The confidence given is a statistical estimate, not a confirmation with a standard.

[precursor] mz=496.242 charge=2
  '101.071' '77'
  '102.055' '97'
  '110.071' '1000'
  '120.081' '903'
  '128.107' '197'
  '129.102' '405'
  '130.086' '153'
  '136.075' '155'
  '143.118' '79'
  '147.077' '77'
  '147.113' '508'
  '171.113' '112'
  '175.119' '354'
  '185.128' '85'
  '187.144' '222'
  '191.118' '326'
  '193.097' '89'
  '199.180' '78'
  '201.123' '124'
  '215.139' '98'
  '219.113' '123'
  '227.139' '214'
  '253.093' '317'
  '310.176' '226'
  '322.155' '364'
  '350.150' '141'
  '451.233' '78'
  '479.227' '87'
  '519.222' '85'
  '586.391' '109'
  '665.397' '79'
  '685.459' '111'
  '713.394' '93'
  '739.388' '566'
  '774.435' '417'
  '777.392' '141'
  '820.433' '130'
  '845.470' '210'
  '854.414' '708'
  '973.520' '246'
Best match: HDGFFVNR
Confidence: good, 90%
Chemical formula: C45H62N14O12
Monoisotopic mass: 990.4672 Da
Intensity explained: 41%
Measured neutral mass: 990.469 Da
Residues whose order the peaks leave open: G3-N7
Peaks accounted for: imm(H) 110.071, imm(F) 120.081, y7+ 854.414, y6+ 739.388, y1+ 175.119, b2+ 253.093, GFFV internal 451.233

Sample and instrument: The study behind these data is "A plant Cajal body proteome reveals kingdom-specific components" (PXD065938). Derived from Nicotiana benthamiana. Sample details: material: leaf nuclear fractions and isolated Cajal bodies; extract: fluorescence-activated sorted nuclei and particles, crosslink reversed; method: label-free, Orbitrap Exploris 480, top20 HCD; pooled peak list. Digestion of the proteins employed trypsin. Fragment m/z values are singly charged equivalents where a charge could be assigned, and as recorded otherwise.